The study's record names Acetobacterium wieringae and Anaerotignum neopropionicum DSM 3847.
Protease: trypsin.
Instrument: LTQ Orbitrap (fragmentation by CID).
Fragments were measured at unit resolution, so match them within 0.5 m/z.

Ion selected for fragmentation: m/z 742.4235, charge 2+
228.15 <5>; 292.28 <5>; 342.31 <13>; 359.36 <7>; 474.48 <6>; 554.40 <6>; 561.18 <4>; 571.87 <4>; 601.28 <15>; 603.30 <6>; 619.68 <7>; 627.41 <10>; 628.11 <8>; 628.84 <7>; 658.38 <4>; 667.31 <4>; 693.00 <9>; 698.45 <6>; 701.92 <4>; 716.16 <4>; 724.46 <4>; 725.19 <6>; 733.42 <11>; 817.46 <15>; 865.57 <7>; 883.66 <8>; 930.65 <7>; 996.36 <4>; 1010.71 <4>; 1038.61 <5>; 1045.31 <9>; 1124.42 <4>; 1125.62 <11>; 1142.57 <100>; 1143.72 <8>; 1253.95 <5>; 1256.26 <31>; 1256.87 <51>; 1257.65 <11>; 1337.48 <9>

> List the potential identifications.
VKNPDLTIEDLVK 99%

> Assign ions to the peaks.
y3 at 359.36 | y4 at 474.48 | y5 at 603.30 | y7 at 817.46 | y8 at 930.65 | y9 at 1045.31 | y10 at 1142.57 | y10++ at 571.87 | y11 at 1256.87 | y11++ at 628.84 | y12++ at 693.00 | b3 at 342.31 | b5 at 554.40 | b6 at 667.31 | b9 at 1010.71 | b10 at 1125.62 | b12 at 1337.48 | y6-H2O at 698.45 | precursor-H2O++ at 733.42 | y10 iso1 at 1143.72

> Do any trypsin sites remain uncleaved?
1, located after K2.

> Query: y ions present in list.
y3, y4, y5, y7, y8, y9, y10, y11 and y12.

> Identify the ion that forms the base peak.
At m/z 1142.57: y10, corresponding to the last 10 residues (PDLTIEDLVK), charge 1+.

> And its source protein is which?
Elongation factor Ts (tsf, A0A1F2PDM2, Acetobacterium wieringae), residues 161 to 173.